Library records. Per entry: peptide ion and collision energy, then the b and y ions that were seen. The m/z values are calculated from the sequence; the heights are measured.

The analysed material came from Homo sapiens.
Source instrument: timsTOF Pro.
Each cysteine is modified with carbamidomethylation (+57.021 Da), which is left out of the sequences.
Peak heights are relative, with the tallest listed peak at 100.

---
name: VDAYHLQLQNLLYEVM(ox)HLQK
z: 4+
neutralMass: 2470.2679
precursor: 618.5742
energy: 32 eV
mzs: [215.10,275.17,388.26,450.73,525.31,532.27,586.26,588.81,591.80,672.35,766.40,771.42,786.41,827.40,900.46,900.47,940.49,943.51,1063.52,1176.61,1182.59]
intensities: [33,61,41,100,7,55,44,43,56,78,15,41,36,15,30,45,18,7,26,27,7]
ann: ["b2","y2","y3","y7^2","y4","y8^2","b5","y9^2","b10^2","y5","y12^2","y6","b13^2","b7","y7","b15^2","b8","y15^2","y8","y9","b10"]

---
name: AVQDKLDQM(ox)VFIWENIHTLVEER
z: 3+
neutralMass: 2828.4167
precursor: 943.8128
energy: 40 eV
mzs: [304.16,442.24,523.25,532.27,542.29,555.80,620.32,655.38,713.36,746.40,769.90,770.40,860.42,883.46,917.45,1042.52,1045.50,1110.59,1144.57,1149.58,1199.12,1685.86]
intensities: [30,81,58,59,27,62,40,26,62,100,48,36,53,19,65,67,39,46,42,37,40,47]
ann: ["y2","y7^2","b9^2","y4","b5","y9^2","y10^2","b6","y11^2","y6","y12^2","b7","b14^2","y7","b15^2","b17^2","b9","y9","y18^2","b19^2","b20^2","y13"]

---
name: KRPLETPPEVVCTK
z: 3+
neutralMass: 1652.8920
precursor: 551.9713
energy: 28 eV
mzs: [408.19,416.72,465.24,495.34,507.26,574.33,606.33,624.38,725.43,735.37,754.40,832.42,929.48,1030.52]
intensities: [27,50,100,34,41,10,55,52,43,47,32,38,38,34]
ann: ["y3","y7^2","y8^2","b4","y4","b10^2","y5","b5","b6","y6","b13^2","y7","y8","y9"]

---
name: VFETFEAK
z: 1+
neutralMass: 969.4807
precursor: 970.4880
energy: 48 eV
mzs: [347.19,376.19,477.23,494.26,595.31,624.30,724.35,753.35,824.38,871.42]
intensities: [44,28,34,67,100,17,29,36,46,7]
ann: ["y3","b3","b4","y4","y5","b5","y6","b6","b7","y7"]

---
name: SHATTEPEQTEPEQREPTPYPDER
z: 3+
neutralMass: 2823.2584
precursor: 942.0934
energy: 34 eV
mzs: [225.10,296.14,304.16,397.18,498.23,627.27,694.33,776.36,807.38,974.46,1099.50,1155.02,1164.02,1214.55,1261.06,1265.07,1300.59]
intensities: [75,76,26,48,82,14,67,56,52,39,100,56,34,57,56,60,86]
ann: ["b2","b3","y2","b4","b5","b6","y11^2","y6","y13^2","y8","y18^2","b20^2","y19^2","y20^2","b22^2","y21^2","y22^2"]

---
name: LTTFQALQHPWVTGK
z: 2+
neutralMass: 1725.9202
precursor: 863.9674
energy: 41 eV
mzs: [305.18,316.19,404.25,590.33,591.31,662.35,687.38,775.43,824.44,903.49,952.50,1040.55,1065.58,1136.62,1137.61,1264.68,1422.75,1512.80]
intensities: [56,36,38,34,24,33,100,16,21,23,9,15,15,24,10,19,16,12]
ann: ["y3","b3","y4","y5","b5","b6","y6","b7","y7","b8","y8","b9","y9","y10","b10","y11","b12","y13"]

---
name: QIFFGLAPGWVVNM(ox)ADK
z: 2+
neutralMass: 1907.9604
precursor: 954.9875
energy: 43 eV
mzs: [242.15,333.18,389.22,480.21,536.29,593.31,594.26,693.32,706.39,777.43,792.39,978.47,1035.49,1132.55,1203.58,1316.67,1373.69]
intensities: [100,22,35,72,24,56,55,32,38,70,44,53,61,43,11,43,30]
ann: ["b2","y3","b3","y4","b4","b5","y5","y6","b6","b7","y7","y8","y9","y10","y11","y12","y13"]

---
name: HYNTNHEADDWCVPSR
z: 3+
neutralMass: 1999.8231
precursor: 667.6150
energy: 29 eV
mzs: [301.13,359.20,384.16,402.69,415.17,448.69,458.27,484.20,541.72,599.23,618.30,630.26,686.29,692.27,767.32,772.29,793.84,804.38,821.82,850.86,896.36,919.41,932.39,1034.44,1082.43,1105.47,1197.46,1234.52,1371.57]
intensities: [33,55,53,41,44,53,56,34,25,100,94,32,51,35,38,42,42,40,32,64,6,53,25,37,27,34,24,5,27]
ann: ["b2","y3","b6^2","y6^2","b3","b7^2","y4","b8^2","b9^2","b10^2","y5","b5","y11^2","b11^2","b6","b12^2","y13^2","y6","b13^2","y14^2","b7","y7","y15^2","y8","b9","y9","b10","y10","y11"]

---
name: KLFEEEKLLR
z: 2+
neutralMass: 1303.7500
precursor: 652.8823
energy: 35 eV
mzs: [242.19,288.20,401.29,647.34,776.38,904.48,916.51,1017.56,1063.58,1130.65,1176.66]
intensities: [79,79,73,41,85,37,67,100,95,36,15]
ann: ["b2","y2","y3","b5","b6","b7","y7","b8","y8","b9","y9"]

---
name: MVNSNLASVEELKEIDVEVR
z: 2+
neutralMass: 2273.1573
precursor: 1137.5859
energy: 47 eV
mzs: [345.16,502.30,617.33,659.32,730.36,730.41,817.39,987.55,1100.63,1358.72,1544.82]
intensities: [74,100,39,59,12,46,29,38,36,54,26]
ann: ["b3","y4","y5","b6","b7","y6","b8","y8","y9","y11","y13"]

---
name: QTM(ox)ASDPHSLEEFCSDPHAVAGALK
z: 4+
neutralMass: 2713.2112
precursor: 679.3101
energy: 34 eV
mzs: [331.23,377.15,383.73,388.26,432.26,448.19,459.29,533.29,558.36,613.30,629.40,650.24,686.84,745.32,751.36,766.46,863.51,872.42,978.54,984.47,1032.99,1065.57,1213.52,1225.60]
intensities: [9,27,41,24,100,35,10,13,59,28,47,60,30,16,23,28,26,35,27,21,10,18,16,22]
ann: ["y3","b3","y8^2","y4","y9^2","b4","y5","y11^2","y6","y12^2","y7","b6","y13^2","b13^2","y14^2","y8","y9","y16^2","y10","y18^2","y19^2","y11","b11","y12"]

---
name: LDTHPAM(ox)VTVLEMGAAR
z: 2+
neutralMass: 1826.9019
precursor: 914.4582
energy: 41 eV
mzs: [374.21,467.22,505.26,564.28,634.30,635.31,747.38,782.35,846.45,947.50,982.47,1046.57,1193.60,1264.64,1323.66,1361.69]
intensities: [33,100,48,32,26,6,27,12,12,25,23,30,13,28,5,25]
ann: ["y4","b4","y5","b5","y6","b6","y7","b7","y8","y9","b9","y10","y11","y12","b12","y13"]